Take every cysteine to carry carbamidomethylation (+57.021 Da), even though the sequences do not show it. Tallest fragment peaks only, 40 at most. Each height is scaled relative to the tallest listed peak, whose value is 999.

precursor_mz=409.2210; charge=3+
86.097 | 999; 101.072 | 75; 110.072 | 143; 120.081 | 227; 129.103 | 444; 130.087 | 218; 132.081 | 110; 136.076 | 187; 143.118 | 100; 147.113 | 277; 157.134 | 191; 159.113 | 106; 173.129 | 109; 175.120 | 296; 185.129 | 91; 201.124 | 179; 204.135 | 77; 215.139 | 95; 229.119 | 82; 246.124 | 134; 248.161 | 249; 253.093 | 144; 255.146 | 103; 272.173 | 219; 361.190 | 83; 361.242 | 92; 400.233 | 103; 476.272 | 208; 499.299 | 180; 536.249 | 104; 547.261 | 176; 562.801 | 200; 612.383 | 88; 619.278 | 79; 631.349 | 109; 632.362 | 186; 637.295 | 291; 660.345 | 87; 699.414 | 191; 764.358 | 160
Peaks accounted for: 147.11 is y1 +K, 248.16 is y2 +T, 361.24 is y3 +L, 476.27 is y4 +D, 562.80 is y9++, 637.30 is b5, 129.10 is y1-H2O, 130.09 is y1-NH3, 536.25 is TRYD internal, 86.10 is imm(L/I), 136.08 is imm(Y)
Putative peptide: TTRYDIDLTK, probability 99%
Mods: none
Precursor mass error: +5.0 ppm
Matched intensity: 45%
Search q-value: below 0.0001
Precursor neutral mass: 1224.641 Da

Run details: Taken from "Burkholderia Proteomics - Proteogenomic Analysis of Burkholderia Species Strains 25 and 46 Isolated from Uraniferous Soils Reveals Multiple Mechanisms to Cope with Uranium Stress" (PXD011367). This one is from Burkholderia sp. H5.7(2011). The peptides result from digestion with trypsin. What were the spectra measured on? Q Exactive.